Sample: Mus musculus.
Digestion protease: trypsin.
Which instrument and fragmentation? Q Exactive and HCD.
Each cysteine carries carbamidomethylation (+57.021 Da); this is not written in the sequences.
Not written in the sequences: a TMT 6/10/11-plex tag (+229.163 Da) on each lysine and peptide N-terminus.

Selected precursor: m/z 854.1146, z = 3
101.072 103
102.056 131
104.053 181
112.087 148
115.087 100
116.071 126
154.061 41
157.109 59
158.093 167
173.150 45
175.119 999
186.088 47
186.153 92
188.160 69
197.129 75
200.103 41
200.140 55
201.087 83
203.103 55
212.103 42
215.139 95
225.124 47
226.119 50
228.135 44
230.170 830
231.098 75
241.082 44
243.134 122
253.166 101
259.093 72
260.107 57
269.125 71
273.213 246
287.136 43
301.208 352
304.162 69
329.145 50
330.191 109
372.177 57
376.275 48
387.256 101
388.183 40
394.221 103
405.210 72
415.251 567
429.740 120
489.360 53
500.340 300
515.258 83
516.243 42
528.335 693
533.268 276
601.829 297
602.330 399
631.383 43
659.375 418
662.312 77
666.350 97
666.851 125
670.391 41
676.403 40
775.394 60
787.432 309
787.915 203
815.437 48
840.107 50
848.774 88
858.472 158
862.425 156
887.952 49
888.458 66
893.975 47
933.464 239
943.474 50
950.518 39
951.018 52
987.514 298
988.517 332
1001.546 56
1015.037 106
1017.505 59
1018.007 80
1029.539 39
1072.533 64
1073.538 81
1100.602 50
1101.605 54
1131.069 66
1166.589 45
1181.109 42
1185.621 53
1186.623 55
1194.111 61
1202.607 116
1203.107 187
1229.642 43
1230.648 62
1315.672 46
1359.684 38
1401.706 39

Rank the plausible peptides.
ANLMQAEIEELRASLEQTER
Probability correct: 99%
Other candidates: nothing close

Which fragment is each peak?
175.119 [y1] | 304.162 [y2] | 405.210 [y3] | 533.268 [y4] | 662.312 [y5] | 775.394 [y6] | 862.425 [y7] | 933.464 [y8] | 601.829 [y10^2] | 666.350 [y11^2] | 1073.538 [y18^2] | 301.208 [b1] | 415.251 [b2] | 528.335 [b3] | 659.375 [b4] | 787.432 [b5] | 858.472 [b6] | 987.514 [b7] | 1100.602 [b8] | 1229.642 [b9] | 157.109 [y1-H2O] | 158.093 [y1-NH3] | 287.136 [y2-NH3] | 388.183 [y3-NH3] | 515.258 [y4-H2O] | 516.243 [y4-NH3] | 1072.533 [y9-NH3] | 1185.621 [y10-NH3] | 273.213 [a1] | 387.256 [a2] | 500.340 [a3] | 631.383 [a4] | 200.103 [internal QA] | 200.140 [internal NL-CO] | 201.087 [internal AE] | 203.103 [internal TE-CO] | 215.139 [internal EI-CO] | 225.124 [internal EI-H2O] | 228.135 [internal NL] | 231.098 [internal TE] | 241.082 [internal EE-H2O] | 243.134 [internal EI] | 259.093 [internal EE] | 260.107 [internal MQ] | 329.145 [internal QAE] | 372.177 [internal EIE] | 101.072 [imm(Q)] | 102.056 [imm(E)] | 104.053 [imm(M)] | 112.087 [imm(R-NH3)] | 230.170 [cleaved tag] | 602.330 [y10^2 iso1] | 666.851 [y11^2 iso1] | 988.517 [b7 iso1] | 1101.605 [b8 iso1] | 1186.623 [y10-NH3 iso1] | 1230.648 [b9 iso1]

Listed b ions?
b1, b2, b3, b4, b5, b6, b7, b8 and b9.

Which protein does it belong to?
Myosin-4 (Myh4, Q5SX39), residues 1682 to 1701.